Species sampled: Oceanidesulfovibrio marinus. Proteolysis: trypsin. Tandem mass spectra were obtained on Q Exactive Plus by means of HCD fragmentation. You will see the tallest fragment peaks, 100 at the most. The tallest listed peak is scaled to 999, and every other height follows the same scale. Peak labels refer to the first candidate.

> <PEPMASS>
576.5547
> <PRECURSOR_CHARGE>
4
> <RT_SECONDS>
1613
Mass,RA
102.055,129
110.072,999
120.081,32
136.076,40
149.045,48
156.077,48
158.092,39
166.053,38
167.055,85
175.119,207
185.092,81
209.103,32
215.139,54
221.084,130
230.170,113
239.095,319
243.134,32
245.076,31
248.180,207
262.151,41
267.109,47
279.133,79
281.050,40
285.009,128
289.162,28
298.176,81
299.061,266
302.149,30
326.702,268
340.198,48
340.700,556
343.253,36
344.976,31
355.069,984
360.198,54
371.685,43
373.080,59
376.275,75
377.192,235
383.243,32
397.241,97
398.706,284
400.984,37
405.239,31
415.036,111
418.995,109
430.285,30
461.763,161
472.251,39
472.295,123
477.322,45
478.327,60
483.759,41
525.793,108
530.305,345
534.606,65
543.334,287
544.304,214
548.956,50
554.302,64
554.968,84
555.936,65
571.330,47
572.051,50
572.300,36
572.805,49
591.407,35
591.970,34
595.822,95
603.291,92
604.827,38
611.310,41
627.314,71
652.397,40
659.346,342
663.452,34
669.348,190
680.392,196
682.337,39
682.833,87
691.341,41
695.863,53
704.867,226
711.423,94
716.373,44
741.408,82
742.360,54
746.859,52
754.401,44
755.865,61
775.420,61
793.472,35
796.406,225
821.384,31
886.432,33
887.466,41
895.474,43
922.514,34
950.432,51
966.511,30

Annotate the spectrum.
102.055 (immonium E) | 110.072 (immonium H) | 158.092 (y1-17) | 175.119 (y1) | 209.103 (internal-AH) | 215.139 (internal-LE-28) | 230.170 (tag ion) | 243.134 (internal-LE) | 267.109 (internal-HE) | 289.162 (y2) | 340.700 (b4^2+) | 343.253 (b1) | 360.198 (y3) | 397.241 (b5^2+) | 398.706 (y7^2+) | 461.763 (b6^2+) | 472.295 (b2) | 483.759 (y9^2+) | 525.793 (b7^2+) | 530.305 (y5) | 543.334 (b3) | 548.956 (b13^3+) | 554.302 (b8^2+) | 572.051 (precursor-18^4+) | 572.300 (precursor-17^4+) | 591.970 (b14^3+) | 595.822 (b9-18^2+) | 604.827 (b9^2+) | 611.310 (y17^3+) | 627.314 (y12^2+) | 652.397 (a4) | 659.346 (y6) | 669.348 (b10^2+) | 680.392 (b4) | 682.337 (y13-18^2+) | 682.833 (y13-17^2+) | 691.341 (y13^2+) | 695.863 (b11-18^2+) | 704.867 (b11^2+) | 746.859 (y14-18^2+) | 754.401 (b12^2+) | 755.865 (y14^2+) | 793.472 (b5) | 796.406 (y7) | 895.474 (y8) | 922.514 (b6) | 966.511 (y9)

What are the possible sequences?
[TMT6plex]-LEAHLEQGTEAVHEGLANR - very strong

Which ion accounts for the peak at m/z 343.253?
m/z 343.253: b1, the first residue (L), charge 1+.

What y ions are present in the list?
y1, y2, y3, y5, y6, y7, y8, y9, y12, y13, y14 and y17.

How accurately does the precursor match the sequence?
Calculation gives m/z 576.5540, hence an error of +1.2 ppm.

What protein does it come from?
Uncharacterized protein (DQK91_13235, A0A6P1ZHR1), residues 57 to 75.